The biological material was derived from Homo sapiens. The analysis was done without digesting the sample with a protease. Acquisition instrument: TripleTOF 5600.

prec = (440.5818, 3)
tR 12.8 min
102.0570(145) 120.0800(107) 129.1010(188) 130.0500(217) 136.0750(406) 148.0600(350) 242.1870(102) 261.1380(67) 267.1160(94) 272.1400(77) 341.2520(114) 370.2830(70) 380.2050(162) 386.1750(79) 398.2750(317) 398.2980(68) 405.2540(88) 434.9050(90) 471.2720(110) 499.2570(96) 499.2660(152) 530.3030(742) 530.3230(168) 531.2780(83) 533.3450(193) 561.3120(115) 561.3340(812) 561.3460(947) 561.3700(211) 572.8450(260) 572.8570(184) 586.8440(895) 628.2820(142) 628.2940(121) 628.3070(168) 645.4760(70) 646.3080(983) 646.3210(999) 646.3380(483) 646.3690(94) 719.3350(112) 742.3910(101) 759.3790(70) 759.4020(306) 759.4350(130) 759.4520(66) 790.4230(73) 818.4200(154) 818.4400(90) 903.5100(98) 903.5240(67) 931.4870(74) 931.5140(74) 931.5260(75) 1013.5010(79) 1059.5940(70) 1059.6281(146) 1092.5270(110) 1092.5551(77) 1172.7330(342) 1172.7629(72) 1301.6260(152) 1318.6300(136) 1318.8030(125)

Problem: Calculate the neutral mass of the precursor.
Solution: 1318.724 Da, which is the difference m/z − 1.00728 multiplied by 3.

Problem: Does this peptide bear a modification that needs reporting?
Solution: The answer is no.

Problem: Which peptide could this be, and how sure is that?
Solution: KLVGYLDRNLE [99%]

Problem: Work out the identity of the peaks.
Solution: 646.3210 = y5, 586.8440 = b10(2+), 561.3340 = b5, 530.3030 = b9(2+), 136.0750 = imm Y, 148.0600 = y1, 398.2750 = b4, 759.4020 = y6, 130.0500 = y1-18, 533.3450 = a5, 628.3070 = y5-18, 380.2050 = y6(2+), 499.2660 = internal-LDRN, 341.2520 = b3, 242.1870 = b2, 434.9050 = prec-17(3+), 531.2780 = y4, 1059.5940 = b9, 370.2830 = a4

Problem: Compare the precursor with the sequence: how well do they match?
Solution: theoretical_mz=440.5821; error=-0.7 ppm.

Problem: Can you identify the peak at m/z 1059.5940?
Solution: The signal at m/z 1059.5940 corresponds to b9, namely the first 9 residues (KLVGYLDRN), charge 1+.